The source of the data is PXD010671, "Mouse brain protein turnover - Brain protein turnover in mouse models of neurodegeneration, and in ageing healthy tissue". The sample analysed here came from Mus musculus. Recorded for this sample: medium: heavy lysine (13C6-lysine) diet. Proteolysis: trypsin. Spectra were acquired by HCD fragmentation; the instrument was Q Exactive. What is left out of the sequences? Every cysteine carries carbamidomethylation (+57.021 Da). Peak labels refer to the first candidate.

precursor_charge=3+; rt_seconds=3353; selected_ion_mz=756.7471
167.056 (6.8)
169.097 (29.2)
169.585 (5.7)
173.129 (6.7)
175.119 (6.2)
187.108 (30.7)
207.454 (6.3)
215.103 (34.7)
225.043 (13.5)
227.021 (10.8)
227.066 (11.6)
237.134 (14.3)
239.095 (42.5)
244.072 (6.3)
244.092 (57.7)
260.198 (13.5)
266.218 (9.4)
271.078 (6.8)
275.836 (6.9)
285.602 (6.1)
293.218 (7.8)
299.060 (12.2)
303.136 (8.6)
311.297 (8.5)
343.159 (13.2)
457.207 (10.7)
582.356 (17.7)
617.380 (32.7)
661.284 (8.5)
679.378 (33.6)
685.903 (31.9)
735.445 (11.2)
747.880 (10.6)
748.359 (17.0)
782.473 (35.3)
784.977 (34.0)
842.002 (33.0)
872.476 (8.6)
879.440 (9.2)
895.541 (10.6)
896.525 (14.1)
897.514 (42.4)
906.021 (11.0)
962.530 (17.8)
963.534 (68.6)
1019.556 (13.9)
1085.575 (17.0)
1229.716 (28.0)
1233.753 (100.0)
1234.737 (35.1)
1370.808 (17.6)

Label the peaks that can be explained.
{"266.218": "y2 +LK[Label:13C(6)]", "582.356": "y5 +TSQ", "782.473": "y7 +SL", "1233.753": "y11", "617.380": "y11²⁺", "1370.808": "y12 +H", "685.903": "y12²⁺", "735.445": "y13²⁺ +V", "784.977": "y14²⁺ +V", "842.002": "y15²⁺ +N", "906.021": "y16²⁺ +Q", "963.534": "y17²⁺ +D", "215.103": "b2 +VD", "343.159": "b3 +Q", "897.514": "y16-NH3²⁺", "187.108": "a2", "237.134": "internal-VH", "244.092": "internal-DQ", "457.207": "internal-DQNV"}

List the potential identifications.
VDQDQNVVHPQLLSLTSQLK[Label:13C(6)] (99%)

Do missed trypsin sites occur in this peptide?
There are none.